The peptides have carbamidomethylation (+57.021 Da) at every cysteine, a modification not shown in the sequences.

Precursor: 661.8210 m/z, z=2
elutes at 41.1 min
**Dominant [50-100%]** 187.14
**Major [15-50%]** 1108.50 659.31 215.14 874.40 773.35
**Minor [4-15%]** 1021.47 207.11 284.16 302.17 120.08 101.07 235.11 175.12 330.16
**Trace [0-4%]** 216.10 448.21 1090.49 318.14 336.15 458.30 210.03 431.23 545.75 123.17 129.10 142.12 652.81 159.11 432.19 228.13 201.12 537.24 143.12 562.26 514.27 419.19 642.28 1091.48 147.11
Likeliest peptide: TISFTNPNGSER
Match confidence: 99%
Mods: none | Formula: C55H87N17O21 | Calculated monoisotopic mass: 1321.6262 Da | Precursor mass error: +0.9 ppm | Bond coverage: 8 of 11 | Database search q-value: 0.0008 | Protein: malate synthase (PLOB_00011250, A0ABN8NE46) | Taxon: Porites lobata | Order not shown by the fragments: T1-I2, G9-E11
Identified fragments: 120.08 -> imm. F, 175.12 -> y1, 187.14 -> a2, 201.12 -> int. IS, 207.11 -> int. SF-CO, 215.14 -> b2, 216.10 -> int. TN, 235.11 -> int. SF, 284.16 -> b3-H2O, 302.17 -> b3, 318.14 -> int. SFT-H2O, 330.16 -> y6^2, 336.15 -> int. SFT, 431.23 -> b4-H2O, 448.21 -> y4, 545.75 -> y10-H2O^2, 562.26 -> y5, 642.28 -> y6-NH3, 652.81 -> precursor-H2O^2, 659.31 -> y6, 773.35 -> y7, 874.40 -> y8, 1021.47 -> y9, 1090.49 -> y10-H2O, 1091.48 -> y10-NH3, 1108.50 -> y10

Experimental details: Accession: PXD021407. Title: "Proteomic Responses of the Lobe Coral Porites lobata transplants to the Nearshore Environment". The analysed material came from Porites lobata. Conditions of this sample: material: coral fragment; extract: host S9 post-mitochondrial protein fraction, tryptic digest. The protease here was trypsin. Data were collected with HCD fragmentation on Q Exactive.